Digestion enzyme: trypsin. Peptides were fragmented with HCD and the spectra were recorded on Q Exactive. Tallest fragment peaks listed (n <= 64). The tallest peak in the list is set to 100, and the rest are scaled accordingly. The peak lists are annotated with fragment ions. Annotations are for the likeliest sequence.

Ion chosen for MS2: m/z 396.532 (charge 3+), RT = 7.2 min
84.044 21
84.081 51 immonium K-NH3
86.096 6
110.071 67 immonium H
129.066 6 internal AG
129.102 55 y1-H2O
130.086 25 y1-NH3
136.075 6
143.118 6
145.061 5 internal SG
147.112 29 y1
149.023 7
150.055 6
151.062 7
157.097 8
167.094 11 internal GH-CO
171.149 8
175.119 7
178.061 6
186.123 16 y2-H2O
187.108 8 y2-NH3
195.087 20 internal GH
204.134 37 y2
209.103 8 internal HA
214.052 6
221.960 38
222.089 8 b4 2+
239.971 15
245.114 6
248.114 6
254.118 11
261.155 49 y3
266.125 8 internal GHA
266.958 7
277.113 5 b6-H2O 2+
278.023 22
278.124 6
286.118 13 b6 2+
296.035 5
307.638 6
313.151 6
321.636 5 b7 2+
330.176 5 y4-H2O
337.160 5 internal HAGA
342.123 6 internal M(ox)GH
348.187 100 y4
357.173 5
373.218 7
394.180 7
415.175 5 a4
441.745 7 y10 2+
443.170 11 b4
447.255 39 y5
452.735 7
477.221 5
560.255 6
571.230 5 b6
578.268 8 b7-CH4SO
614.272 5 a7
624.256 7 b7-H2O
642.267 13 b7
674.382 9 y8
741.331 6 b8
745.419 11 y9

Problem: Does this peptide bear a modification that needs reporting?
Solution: Yes, it is modified: oxidation on M2.

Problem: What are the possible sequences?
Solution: TM(ox)GHAGAVVSGGK
Conf.: 0.99

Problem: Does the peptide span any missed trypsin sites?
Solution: No site was missed.

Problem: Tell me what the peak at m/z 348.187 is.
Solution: m/z 348.187 = y4; the last 4 residues (SGGK), charge 1+.